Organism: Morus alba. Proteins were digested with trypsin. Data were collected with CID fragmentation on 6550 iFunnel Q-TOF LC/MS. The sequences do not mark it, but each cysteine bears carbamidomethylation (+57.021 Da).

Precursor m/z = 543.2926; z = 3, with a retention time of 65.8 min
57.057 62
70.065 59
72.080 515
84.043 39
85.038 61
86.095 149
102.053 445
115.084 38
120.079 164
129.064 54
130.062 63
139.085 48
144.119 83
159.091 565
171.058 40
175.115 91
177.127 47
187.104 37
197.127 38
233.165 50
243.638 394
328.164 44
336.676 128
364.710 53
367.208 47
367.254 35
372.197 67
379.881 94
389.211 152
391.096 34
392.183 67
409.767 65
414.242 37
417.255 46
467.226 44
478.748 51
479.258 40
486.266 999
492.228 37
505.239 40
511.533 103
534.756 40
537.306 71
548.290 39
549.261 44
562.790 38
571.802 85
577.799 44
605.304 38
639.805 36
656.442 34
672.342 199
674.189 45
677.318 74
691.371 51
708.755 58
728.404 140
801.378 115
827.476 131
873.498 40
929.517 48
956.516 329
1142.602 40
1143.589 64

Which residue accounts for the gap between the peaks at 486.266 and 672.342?
Here the gap is 186.076, a match for tryptophan (W) with its residue mass of 186.079.

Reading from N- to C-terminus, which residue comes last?
Arginine, R.

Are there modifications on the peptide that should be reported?
No, none to report.

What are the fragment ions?
389.21 = y3 +VDR, 486.27 = y4 +P, 243.64 = y4++, 672.34 = y5 +W, 336.68 = y5++, 801.38 = y6 +E, 417.26 = b3 +FIR, 728.40 = b6 +PVD, 364.71 = b6++, 827.48 = b7 +V, 414.24 = b7++, 956.52 = b8 +E, 1142.60 = b9 +W, 571.80 = b9++, 328.16 = y5-NH3++, 549.26 = y9-NH3++, 562.79 = b9-H2O++, 233.17 = a2, 197.13 = internal PV, 70.07 = immonium P, 72.08 = immonium V, 84.04 = immonium E-H2O, 86.10 = immonium L/I, 102.05 = immonium E, 120.08 = immonium F, 159.09 = immonium W

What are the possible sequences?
{"FIRPVDVEWPVDR": "99%"}

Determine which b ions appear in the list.
b3, b6, b7, b8 and b9.

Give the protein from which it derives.
Protein TolB (L484_013388, W9R9L9, Morus notabilis), residues 683 to 695.

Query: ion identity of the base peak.
m/z 486.266: y4, the last 4 residues (PVDR), charge 1+.

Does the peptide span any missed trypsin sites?
No missed cleavages.